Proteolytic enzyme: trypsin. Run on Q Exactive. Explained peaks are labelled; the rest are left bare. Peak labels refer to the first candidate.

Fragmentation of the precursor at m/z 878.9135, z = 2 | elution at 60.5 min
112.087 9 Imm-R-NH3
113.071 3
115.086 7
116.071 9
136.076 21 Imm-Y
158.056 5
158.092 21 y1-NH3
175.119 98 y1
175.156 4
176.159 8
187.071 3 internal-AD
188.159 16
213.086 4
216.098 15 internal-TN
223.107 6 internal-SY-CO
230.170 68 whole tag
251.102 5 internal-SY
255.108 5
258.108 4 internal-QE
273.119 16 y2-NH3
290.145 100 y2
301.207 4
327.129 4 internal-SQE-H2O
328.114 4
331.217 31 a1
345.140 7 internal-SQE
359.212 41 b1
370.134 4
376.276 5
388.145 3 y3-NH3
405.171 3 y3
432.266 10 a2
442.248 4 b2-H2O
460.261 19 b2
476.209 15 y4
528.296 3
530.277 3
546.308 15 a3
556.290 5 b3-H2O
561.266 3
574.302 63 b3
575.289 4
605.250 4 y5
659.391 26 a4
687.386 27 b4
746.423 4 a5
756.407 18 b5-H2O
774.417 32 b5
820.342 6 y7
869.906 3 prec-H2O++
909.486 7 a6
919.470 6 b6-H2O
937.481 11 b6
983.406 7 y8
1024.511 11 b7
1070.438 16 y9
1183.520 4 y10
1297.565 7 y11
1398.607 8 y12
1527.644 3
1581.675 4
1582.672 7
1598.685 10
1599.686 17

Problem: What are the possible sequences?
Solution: [TMT6plex]-ETNISYSQEADDR
Confidence: 0.99
Other contenders: -

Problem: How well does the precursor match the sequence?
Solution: Using the theoretical m/z of 878.9130, one obtains an error of +0.6 ppm.

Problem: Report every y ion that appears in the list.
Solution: y1, y2, y3, y4, y5, y7, y8, y9, y10, y11 and y12.

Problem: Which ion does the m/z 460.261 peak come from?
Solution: m/z 460.261 is b2: the first 2 residues (ET), charge 1+.

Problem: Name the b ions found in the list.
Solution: b1, b2, b3, b4, b5, b6 and b7.